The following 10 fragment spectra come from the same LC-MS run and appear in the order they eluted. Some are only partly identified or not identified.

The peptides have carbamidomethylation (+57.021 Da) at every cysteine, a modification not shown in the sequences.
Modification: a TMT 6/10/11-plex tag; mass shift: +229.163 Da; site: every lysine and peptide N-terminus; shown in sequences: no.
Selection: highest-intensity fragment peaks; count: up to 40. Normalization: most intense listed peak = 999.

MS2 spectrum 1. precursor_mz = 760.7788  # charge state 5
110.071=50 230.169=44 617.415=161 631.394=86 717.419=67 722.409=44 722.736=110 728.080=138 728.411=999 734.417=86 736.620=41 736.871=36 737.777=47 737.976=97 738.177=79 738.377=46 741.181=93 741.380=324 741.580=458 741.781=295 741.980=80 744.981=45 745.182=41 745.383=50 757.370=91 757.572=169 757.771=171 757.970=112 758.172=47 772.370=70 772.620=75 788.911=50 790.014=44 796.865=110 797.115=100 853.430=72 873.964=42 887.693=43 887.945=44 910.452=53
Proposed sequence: AKETSESAANEENHSEN(deam)GDAKT(ph)NAVAK (30%); or AKETSESAANEENHS(ph)ENGDAKTNAVAK picked at isotope +1 (10%); or AKETSESAANEENHSENGDAKT(ph)N(deam)AVAK (10%); or other (50%)
Ions assigned for the leading candidate:
- 617.415: y4
- 788.911: b11^2
- 853.430: b12^2
- 910.452: b13^2
- 741.181: precursor-98^5
- 757.370: precursor-17^5
- 110.071: immonium H
- 230.169: cleaved tag
- 741.380: precursor-98^5+i
- 741.580: precursor-98^5+2i
- 741.781: precursor-98^5+3i
- 757.572: precursor-17^5+i
- 757.771: precursor-17^5+2i
- 757.970: precursor-17^5+3i

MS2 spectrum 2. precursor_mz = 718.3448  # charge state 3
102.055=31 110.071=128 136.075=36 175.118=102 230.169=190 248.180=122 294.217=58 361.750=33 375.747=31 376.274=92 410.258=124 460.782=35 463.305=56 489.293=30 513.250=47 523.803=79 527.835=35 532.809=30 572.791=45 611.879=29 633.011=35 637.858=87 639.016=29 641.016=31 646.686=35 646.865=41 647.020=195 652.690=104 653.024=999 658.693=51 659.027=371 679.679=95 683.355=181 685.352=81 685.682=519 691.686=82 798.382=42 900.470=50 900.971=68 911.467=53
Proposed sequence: KYST(ph)GS(ph)LN(deam)GLGGHSR (90%)
Ions assigned:
- 175.118: y1
- 513.250: y5
- 683.355: y7
- 798.382: y8
- 911.467: y9
- 294.217: b1^2
- 375.747: b2^2
- 410.258: b3-18^2
- 460.782: b4-98^2
- 489.293: b5-98^2
- 572.791: b6-98^2
- 685.682: precursor-98^3
- 110.071: immonium H
- 136.075: immonium Y
- 230.169: cleaved tag

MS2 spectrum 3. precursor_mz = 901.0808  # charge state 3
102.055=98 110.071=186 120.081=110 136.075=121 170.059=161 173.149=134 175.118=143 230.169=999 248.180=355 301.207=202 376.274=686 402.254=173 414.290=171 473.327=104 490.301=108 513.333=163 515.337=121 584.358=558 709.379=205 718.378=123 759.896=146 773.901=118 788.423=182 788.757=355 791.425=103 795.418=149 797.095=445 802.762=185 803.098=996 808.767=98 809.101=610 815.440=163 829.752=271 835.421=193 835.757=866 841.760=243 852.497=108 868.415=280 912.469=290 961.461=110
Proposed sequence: ALTS(ph)PHAT(ph)S(ph)EEEKMDK (90%)
Ions assigned:
- 376.274: y1
- 490.301: y4^2
- 301.207: b1
- 414.290: b2
- 515.337: b3
- 718.378: y8-98^2
- 961.461: y12-98^2
- 584.358: b4-98
- 868.415: precursor-98^3
- 102.055: immonium E
- 110.071: immonium H
- 230.169: cleaved tag

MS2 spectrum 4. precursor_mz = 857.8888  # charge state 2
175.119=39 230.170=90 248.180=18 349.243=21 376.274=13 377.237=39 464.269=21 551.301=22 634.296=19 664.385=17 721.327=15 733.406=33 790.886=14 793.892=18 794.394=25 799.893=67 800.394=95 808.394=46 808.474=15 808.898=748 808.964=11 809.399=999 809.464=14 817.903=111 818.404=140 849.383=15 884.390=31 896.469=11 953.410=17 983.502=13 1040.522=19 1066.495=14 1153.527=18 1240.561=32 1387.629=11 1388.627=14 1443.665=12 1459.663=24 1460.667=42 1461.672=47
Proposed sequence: FSSLS(ph)YSGPSMSR (99%)
Ions assigned:
- 175.119: y1
- 634.296: y6
- 721.327: y7
- 884.390: y8
- 377.237: b1
- 464.269: b2
- 551.301: b3
- 664.385: b4
- 953.410: y9-98
- 1066.495: y10-98
- 1153.527: y11-98
- 1240.561: y12-98
- 733.406: b5-98
- 896.469: b6-98
- 983.502: b7-98
- 1040.522: b8-98
- 349.243: a1
- 808.898: precursor-98^2
- 230.170: cleaved tag
- 809.399: precursor-98^2+i

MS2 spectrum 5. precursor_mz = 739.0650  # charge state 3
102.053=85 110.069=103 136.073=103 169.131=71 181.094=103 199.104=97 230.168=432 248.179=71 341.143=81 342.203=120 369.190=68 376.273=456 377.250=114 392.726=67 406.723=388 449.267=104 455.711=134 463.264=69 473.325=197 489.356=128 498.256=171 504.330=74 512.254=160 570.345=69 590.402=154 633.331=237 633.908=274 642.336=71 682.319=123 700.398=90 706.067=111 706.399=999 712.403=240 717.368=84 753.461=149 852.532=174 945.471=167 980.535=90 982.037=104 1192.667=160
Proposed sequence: no peptide assigned

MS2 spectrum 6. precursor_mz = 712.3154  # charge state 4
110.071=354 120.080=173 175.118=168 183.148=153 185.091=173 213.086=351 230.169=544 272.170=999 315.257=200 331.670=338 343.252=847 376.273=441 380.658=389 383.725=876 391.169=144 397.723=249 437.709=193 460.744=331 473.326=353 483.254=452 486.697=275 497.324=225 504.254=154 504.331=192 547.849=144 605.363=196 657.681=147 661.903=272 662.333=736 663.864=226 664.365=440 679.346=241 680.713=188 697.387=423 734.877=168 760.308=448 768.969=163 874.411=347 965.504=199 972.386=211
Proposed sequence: IPGMS(ph)PGNPSLHS(ph)PIPDPSHS(ph)PR (70%); or IPGMS(ph)PGNPS(ph)LHSPIPDPSHS(ph)PR (10%); or IPGMS(ph)PGNPSLHS(ph)PIPDPS(ph)HSPR (10%)
Ions assigned for the leading candidate:
- 175.118: y1
- 272.170: y2
- 760.308: y6
- 380.658: y6^2
- 972.386: y8
- 486.697: y8^2
- 343.252: b1
- 497.324: b3
- 662.333: y6-98
- 331.670: y6-98^2
- 437.709: y8-98^2
- 697.387: b5-98
- 874.411: b6-18
- 965.504: b8-98
- 315.257: a1
- 185.091: int. PS
- 213.086: int. PD
- 110.071: immonium H
- 230.169: cleaved tag

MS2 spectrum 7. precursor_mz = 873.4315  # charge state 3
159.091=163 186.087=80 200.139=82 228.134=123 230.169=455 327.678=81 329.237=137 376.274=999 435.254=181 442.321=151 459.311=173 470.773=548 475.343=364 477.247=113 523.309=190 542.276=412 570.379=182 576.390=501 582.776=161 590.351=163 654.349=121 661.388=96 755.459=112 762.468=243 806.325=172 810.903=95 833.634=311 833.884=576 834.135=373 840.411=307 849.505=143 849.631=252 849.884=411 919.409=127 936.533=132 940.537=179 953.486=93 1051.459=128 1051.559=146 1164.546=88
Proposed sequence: DAGS(ph)PSLNITGSSADSSWTVK (99%)
Ions assigned:
- 376.274: y1
- 475.343: y2
- 576.390: y3
- 762.468: y4
- 849.505: y5
- 936.533: y6
- 1051.559: y7
- 1051.459: b8
- 1164.546: b9
- 542.276: b4-98
- 806.325: b6-18
- 919.409: b7-18
- 953.486: b8-98
- 159.091: immonium W
- 230.169: cleaved tag

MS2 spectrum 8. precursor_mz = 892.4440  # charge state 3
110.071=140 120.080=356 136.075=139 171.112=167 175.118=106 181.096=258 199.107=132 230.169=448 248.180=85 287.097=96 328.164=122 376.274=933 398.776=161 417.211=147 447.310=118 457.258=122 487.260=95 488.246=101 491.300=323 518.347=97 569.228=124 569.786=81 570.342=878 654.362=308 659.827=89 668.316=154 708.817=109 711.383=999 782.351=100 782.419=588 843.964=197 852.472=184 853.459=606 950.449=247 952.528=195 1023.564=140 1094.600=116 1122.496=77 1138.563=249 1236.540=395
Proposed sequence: SAS(ph)LPGQN(deam)GNPTFAAVAAGYDK (85%); or other (15%)
Ions assigned:
- 376.274: y1
- 491.300: y2
- 654.362: y3
- 711.383: y4
- 782.419: y5
- 853.459: y6
- 952.528: y7
- 1023.564: y8
- 1094.600: y9
- 668.316: b4
- 950.449: b7
- 1122.496: b9
- 1236.540: b10
- 457.258: b3-98
- 570.342: b4-98
- 852.472: b7-98
- 1138.563: b10-98
- 171.112: int. AV
- 181.096: int. PT-18
- 199.107: int. PT
- 287.097: int. N(deam)GN
- 417.211: int. PTFA
- 488.246: int. PTFAA
- 569.228: int. PGQN(deam)GN
- 120.080: immonium F
- 136.075: immonium Y
- 230.169: cleaved tag

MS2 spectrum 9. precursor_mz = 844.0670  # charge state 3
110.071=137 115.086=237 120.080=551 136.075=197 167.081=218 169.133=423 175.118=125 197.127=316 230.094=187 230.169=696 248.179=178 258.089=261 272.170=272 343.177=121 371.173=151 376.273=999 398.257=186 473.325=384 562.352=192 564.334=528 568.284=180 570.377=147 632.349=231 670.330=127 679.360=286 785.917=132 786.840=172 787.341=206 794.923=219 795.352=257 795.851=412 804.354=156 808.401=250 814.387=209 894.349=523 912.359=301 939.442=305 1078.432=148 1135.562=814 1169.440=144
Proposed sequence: QNS(ph)EGSPCILPVMEN(deam)GMK (60%); or other (40%)
Ions assigned:
- 376.273: y1
- 564.334: y3
- 679.360: y4
- 808.401: y5
- 939.442: y6
- 1135.562: y8
- 568.284: y8^2
- 912.359: b6
- 1169.440: b8
- 670.330: b4-98
- 814.387: b6-98
- 894.349: b6-18
- 169.133: int. PV-28
- 197.127: int. PV
- 230.094: int. PC-28
- 258.089: int. PC
- 371.173: int. PCI
- 230.169: cleaved tag

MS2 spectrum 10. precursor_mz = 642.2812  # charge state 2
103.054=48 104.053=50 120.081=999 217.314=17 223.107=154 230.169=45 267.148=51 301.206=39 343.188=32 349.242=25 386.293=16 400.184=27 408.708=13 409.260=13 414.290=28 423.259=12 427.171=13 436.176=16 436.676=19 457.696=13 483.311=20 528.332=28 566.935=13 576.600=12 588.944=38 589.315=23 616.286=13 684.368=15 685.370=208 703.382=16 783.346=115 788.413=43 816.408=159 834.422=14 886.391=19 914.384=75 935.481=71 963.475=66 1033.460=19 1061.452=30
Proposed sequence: AIS(ph)SDMFFG (65%); or AISS(ph)DMFFG (30%)
Ions assigned for the leading candidate:
- 223.107: y2
- 301.206: b1
- 414.290: b2
- 783.346: b5
- 914.384: b6
- 1061.452: b7
- 483.311: b3-98
- 685.370: b5-98
- 816.408: b6-98
- 963.475: b7-98
- 386.293: a2
- 886.391: a6
- 1033.460: a7
- 104.053: immonium M
- 120.081: immonium F
- 230.169: cleaved tag

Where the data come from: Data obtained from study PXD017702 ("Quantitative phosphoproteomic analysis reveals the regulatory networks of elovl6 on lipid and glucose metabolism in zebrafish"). Sample organism: Danio rerio. Sample details: material: liver; extract: IMAC phosphopeptide enrichment; tmt mix: wild type and elovl6 knockout livers. Cleavage enzyme: trypsin. Spectra were acquired by HCD fragmentation; the instrument was Q Exactive Plus.